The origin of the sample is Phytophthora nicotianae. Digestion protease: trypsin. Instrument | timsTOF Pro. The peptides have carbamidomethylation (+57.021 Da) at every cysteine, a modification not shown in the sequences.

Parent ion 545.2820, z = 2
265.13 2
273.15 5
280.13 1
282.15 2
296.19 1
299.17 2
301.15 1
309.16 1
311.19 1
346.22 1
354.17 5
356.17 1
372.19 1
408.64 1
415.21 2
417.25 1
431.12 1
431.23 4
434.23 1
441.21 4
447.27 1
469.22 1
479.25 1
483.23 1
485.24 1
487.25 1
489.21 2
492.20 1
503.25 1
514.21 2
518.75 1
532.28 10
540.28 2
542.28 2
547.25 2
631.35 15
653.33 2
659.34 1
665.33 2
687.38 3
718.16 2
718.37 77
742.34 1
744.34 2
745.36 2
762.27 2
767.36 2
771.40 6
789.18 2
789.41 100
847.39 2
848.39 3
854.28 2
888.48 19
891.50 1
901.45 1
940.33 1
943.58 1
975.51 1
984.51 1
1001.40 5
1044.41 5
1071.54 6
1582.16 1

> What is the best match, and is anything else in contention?
GGSVASVDAAQK
Reliability: 99%
Runners-up: none

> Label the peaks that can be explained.
y4+ = 417.25 | y5+ = 532.28 | y7+ = 718.37 | y8+ = 789.41 | y9+ = 888.48 | y10+ = 975.51 | b4+ = 301.15 | b5+ = 372.19 | y8-H2O+ = 771.40 | y10-H2O++ = 479.25 | b5-H2O+ = 354.17 | b6-H2O+ = 441.21 | b7-H2O+ = 540.28

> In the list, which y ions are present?
y4, y5, y7, y8, y9 and y10.

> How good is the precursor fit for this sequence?
Theory gives m/z 545.2804; the error is then +3.0 ppm.

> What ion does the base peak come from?
m/z 789.41 is labelled y8+, which refers to the last 8 residues (ASVDAAQK), charge 1+.

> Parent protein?
Peptidase S74 domain-containing protein (L914_09304, W2NDE0), residues 3733 to 3744 (other genes whose proteins hold it: 4).